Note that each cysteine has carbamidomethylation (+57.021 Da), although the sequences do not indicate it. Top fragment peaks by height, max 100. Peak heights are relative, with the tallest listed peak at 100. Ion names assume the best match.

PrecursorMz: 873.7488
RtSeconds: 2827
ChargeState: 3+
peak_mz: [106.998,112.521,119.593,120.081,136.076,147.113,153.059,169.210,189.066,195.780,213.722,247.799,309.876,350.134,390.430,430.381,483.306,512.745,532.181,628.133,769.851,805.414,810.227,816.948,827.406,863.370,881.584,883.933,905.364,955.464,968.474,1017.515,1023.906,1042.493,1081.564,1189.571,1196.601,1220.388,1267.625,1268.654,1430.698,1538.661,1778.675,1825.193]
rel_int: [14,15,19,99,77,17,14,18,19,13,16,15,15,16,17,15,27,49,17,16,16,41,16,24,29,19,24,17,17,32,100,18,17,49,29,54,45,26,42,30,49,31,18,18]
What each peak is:
| m/z | ion |
|---|---|
| 120.081 | imm(F) |
| 136.076 | imm(Y) |
| 147.113 | y1 |
| 350.134 | int(YAD) |
| 483.306 | b5 |
| 512.745 | b10-H2O 2+ |
| 769.851 | b14 2+ |
| 805.414 | y7 |
| 827.406 | b8 |
| 955.464 | b9 |
| 968.474 | y8 |
| 1042.493 | b10 |
| 1081.564 | y9 |
| 1189.571 | b11 |
| 1196.601 | y10 |
| 1267.625 | y11 |
| 1430.698 | y12 |
Interpretation: GGRIVNDDQSFYADIYMEDGLIK, 0.99
Precursor error: -2.9 ppm
From protein: Dihydropyrimidinase-related protein 3 (DPYSL3, Q14195)

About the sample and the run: Origin (species): Homo sapiens. The sample was digested using trypsin. Spectra were acquired by HCD fragmentation.